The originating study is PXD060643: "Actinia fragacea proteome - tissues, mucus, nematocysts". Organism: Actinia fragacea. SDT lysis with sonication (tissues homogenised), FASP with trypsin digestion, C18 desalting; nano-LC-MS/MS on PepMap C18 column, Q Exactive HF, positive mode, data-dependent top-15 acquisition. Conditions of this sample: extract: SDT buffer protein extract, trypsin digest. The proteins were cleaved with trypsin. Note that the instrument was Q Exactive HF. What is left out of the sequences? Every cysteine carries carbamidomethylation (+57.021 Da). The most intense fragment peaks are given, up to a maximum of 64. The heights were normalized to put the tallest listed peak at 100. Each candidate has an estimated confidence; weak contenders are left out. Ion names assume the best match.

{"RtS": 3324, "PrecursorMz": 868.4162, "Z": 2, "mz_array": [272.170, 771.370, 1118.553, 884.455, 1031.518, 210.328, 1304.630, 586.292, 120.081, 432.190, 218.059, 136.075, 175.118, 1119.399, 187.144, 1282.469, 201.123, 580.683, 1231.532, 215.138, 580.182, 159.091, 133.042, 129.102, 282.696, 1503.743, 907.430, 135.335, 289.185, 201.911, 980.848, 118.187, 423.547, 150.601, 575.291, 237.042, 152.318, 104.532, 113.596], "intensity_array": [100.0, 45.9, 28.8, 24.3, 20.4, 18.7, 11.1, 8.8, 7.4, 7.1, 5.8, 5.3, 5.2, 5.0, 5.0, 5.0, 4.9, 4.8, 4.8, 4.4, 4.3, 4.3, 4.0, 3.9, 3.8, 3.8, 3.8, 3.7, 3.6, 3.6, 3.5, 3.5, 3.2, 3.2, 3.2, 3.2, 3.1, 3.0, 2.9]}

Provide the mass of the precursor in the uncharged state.
With 1.00728 as the proton mass, (m/z − 1.00728) × 2 = 1734.818 Da.

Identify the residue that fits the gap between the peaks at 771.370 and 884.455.
The gap amounts to 113.085; the matching residue is leucine or isoleucine (L/I) at residue mass 113.084.

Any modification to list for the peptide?
No, none to report.

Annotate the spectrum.
272.170 → y2
771.370 → y7
1118.553 → y10
884.455 → y8
1031.518 → y9
1304.630 → y11
586.292 → y5
120.081 → imm F
432.190 → b4
218.059 → int(GC)
175.118 → y1
187.144 → a2
215.138 → b2
159.091 → imm W
133.042 → imm C(cam)

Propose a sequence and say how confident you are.
LTGCWSFIGQAQDPR
How sure: 99%
Other candidates: none close

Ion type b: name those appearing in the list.
b2 and b4.

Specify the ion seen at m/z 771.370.
The annotation at m/z 771.370 is y7, which stands for the last 7 residues (GQAQDPR), charge 1+.

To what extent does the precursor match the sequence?
Error in ppm: +1.8 (calculated m/z 868.4147).